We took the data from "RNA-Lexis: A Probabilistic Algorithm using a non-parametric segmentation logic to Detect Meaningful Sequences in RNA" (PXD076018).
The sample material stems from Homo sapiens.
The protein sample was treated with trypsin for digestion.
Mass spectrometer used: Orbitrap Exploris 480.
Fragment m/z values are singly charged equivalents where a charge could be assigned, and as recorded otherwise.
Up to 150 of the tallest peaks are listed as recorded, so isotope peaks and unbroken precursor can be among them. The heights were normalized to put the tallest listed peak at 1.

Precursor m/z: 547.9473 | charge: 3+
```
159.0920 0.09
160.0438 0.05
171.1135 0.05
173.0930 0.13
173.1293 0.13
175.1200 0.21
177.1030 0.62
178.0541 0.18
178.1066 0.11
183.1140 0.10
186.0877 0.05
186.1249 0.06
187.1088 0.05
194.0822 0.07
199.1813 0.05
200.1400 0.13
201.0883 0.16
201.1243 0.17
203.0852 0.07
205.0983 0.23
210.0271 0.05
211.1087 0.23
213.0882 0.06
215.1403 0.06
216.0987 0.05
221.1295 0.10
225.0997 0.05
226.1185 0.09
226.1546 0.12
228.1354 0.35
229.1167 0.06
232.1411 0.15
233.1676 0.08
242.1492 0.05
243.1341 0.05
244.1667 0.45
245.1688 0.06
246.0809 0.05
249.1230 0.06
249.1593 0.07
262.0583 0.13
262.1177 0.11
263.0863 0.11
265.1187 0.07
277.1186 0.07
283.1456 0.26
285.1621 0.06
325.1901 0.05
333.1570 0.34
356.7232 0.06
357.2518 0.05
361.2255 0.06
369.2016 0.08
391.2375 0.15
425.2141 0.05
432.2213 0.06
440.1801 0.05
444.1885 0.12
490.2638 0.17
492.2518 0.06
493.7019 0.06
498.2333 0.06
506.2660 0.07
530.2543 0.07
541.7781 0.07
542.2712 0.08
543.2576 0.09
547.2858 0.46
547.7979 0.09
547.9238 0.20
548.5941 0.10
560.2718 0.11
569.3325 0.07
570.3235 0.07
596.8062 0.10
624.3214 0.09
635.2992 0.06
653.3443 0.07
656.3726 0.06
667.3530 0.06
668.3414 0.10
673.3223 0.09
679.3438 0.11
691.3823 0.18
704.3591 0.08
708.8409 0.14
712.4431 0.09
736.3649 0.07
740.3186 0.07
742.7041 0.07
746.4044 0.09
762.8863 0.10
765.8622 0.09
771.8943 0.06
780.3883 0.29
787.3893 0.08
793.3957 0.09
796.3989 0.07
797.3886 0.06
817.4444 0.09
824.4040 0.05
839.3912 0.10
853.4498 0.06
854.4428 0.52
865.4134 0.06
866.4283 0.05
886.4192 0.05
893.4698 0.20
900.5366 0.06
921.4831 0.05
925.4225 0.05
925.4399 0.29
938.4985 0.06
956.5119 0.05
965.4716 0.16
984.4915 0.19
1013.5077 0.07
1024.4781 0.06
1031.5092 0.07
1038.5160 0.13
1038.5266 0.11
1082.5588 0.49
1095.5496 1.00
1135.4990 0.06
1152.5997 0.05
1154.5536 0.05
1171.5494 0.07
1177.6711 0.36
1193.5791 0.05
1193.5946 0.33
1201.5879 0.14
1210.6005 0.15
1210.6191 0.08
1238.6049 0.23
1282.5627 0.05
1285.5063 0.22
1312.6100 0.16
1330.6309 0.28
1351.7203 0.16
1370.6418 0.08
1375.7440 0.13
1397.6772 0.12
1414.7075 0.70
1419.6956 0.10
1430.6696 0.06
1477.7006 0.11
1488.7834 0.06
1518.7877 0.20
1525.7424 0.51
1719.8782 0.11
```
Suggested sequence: VQGFQVEYK[+57.0215]DFPK (confidence 0.90)
Modified residues: carbamidomethylation on K9; Chemical formula: C77H112N18O22; Explained intensity: 30%; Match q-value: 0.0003; From protein: Double-stranded RNA-binding protein Staufen homolog 1 (STAU1, O95793); Residues: 499-511
Fragment assignments:
200.1400	a2
211.1087	b2-NH3
226.1546	y2-H2O
228.1354	b2
244.1667	y2
245.1688	y2 iso1
285.1621	b3
333.1570	internal QGF
391.2375	y3
432.2213	b4
492.2518	y7++
506.2660	y4
541.7781	y8++
542.2712	precursor-NH3+++
543.2576	b5-NH3
560.2718	b9-NH3++
596.8062	y9-H2O++
679.3438	y10++
691.3823	y5
762.8863	y12-H2O++
771.8943	y12++
854.4428	y6
965.4716	y7-H2O
1082.5588	y8
1193.5946	y9-NH3
1210.6191	y9
1397.6772	y11-NH3
1414.7075	y11
1477.7006	b12-H2O
1525.7424	y12-NH3